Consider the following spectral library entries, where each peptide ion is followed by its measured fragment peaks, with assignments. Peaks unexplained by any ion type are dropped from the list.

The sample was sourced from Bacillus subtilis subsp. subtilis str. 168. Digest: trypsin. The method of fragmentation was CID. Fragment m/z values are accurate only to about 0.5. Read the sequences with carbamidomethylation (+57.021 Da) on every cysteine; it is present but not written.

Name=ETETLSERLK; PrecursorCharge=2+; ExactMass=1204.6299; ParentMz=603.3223
  213.09 20 = b2-H2O
  260.24 14 = y2
  342.14 14 = b3-H2O
  373.20 25 = y6++
  416.28 41 = y3
  423.93 36 = y7++
  443.22 44 = b4-H2O
  488.45 43 = y8++
  538.52 96 = y9++
  545.35 43 = y4
  546.37 17 = y4 13C
  556.30 16 = b5-H2O
  594.45 999 = prec-H2O++
  614.46 27 = y5-H2O
  632.39 186 = y5
  745.50 64 = y6
  746.50 26 = y6 13C
  846.57 70 = y7
  847.60 31 = y7 13C
  946.54 18 = b8
  975.64 34 = y8
  976.68 19 = y8 13C
END
Confidence: confident

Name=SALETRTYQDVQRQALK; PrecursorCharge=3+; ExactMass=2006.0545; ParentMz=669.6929
  421.86 301 = y7++
  583.42 108 = b10++ or b15+++
  617.31 489 = y15+++
  743.46 95 = y6
  775.11 82 = b13++
  804.21 242 = y13++
  839.09 107 = b14++
  868.72 291 = y14++
  874.38 464 = b15++
  925.31 444 = y15++
  931.25 999 = b16++
  957.67 102 = y8
  1165.72 162 = b10
  1166.71 103 = b10 13C
END
Confidence: confident

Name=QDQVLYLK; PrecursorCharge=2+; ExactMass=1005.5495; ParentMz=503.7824
  216.05 103 = a2
  260.16 33 = y2
  355.04 65 = b3-NH3
  423.27 156 = y3
  454.17 90 = b4-NH3
  494.80 999 = prec-H2O++
  536.35 156 = y4
  537.41 12 = y4 13C
  567.29 69 = b5-NH3
  635.42 45 = y5
  763.44 59 = y6
  764.45 15 = y6 13C
END
Confidence: confident

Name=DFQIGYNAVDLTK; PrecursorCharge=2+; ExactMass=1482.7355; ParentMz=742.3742
  391.26 190 = b3
  476.31 135 = y4
  561.24 125 = b5
  611.38 142 = y11++
  724.44 423 = b6
  725.51 152 = b6 13C
  733.55 225 = prec-H2O++
  760.52 213 = y7
  923.59 213 = y8
  980.52 999 = y9
  1093.65 311 = y10
END
Confidence: confident